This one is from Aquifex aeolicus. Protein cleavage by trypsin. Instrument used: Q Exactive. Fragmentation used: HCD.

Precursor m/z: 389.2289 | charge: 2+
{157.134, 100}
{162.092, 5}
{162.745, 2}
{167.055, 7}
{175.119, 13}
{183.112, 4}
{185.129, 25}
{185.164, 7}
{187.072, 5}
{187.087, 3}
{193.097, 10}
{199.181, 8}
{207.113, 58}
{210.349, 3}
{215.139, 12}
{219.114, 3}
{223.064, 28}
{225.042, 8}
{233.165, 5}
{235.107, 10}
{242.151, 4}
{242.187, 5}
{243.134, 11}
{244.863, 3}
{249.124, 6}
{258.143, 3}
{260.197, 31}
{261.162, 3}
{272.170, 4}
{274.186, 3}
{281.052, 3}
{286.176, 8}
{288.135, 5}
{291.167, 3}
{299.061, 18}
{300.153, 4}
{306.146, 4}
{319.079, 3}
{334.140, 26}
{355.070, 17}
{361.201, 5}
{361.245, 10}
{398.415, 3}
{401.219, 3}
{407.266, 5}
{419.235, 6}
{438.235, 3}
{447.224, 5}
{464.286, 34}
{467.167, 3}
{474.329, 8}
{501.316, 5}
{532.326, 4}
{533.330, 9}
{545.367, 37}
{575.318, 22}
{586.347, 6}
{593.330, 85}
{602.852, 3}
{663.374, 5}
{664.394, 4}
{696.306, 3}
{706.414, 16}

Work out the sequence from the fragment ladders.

The 2+ precursor ion, m/z 389.2289, has neutral mass 776.443 Da.

Here is the y series, read from the C-terminus and starting from water plus a proton (19.018):
y2 260.197: +241.179 = possibly K + L/I (order not shown)
y3 407.266: +147.069 = F
y4 464.286: +57.020 = G
y5 593.330: +129.044 = E
y6 706.414: +113.084 = L/I
Taking the last y ion from MH+ leaves 71.04 = A

Partial sequence: ALEGF(241.179 Da). Read L as L or I.

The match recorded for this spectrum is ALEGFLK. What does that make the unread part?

LK accounts for the 241.179 gap (calc. 241.179).
The whole peptide comes to 776.443 Da, against 776.443 measured.

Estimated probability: 0.99
Assigned peaks: y2 260.197 | y3 407.266 | y4 464.286 | y5 593.330 | y6 706.414 | b2 185.129 | y2-H2O 242.187 | y5-H2O 575.318 | a2 157.134 | a3 286.176 | int(EG) 187.072 | int(LE-CO) 215.139 | int(FL-CO) 233.165 | int(LE) 243.134 | int(FL) 261.162 | int(LEG) 300.153 | int(EGF) 334.140 | int(LEGF) 447.224